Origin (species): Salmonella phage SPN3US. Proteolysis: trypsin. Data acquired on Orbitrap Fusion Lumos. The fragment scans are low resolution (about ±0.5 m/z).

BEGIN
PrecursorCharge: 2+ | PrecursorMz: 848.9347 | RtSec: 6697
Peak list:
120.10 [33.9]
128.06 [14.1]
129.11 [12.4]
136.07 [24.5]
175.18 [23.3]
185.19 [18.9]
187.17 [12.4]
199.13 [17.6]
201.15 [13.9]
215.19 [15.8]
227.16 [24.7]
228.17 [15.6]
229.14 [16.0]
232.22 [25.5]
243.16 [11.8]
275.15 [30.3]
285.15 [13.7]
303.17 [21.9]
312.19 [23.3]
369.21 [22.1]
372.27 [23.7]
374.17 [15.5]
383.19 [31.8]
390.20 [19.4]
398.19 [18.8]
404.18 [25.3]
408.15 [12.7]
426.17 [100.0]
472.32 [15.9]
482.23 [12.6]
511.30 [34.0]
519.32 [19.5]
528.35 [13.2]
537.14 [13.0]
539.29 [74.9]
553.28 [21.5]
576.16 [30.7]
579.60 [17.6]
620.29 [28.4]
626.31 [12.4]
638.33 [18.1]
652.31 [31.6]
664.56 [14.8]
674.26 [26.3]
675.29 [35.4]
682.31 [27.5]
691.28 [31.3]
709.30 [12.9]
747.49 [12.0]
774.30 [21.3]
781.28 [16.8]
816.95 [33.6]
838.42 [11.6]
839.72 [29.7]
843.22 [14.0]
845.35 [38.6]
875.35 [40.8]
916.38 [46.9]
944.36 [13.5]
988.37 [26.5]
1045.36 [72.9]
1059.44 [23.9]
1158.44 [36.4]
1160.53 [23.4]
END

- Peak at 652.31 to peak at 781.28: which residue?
  They sit 128.97 apart, and that matches glutamate (E) (residue mass 129.04).

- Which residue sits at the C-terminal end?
  That is arginine (R).

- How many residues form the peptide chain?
  A total of 16 residues.

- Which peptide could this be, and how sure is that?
  (-17.03)-QSLGGLIEAYEAVAHR (firm)

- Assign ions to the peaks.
  immonium Y 136.07
y1 175.18
b2 199.13
y2 or b3 312.19
b4 369.21
y3 383.19
a5 398.19
b5-H2O 408.15
b5 426.17
y4 482.23
b6 539.29
y5 553.28
b7 652.31
y6 682.31
b8 781.28
y7 845.35
y8 916.38
y9 1045.36
y10 1158.44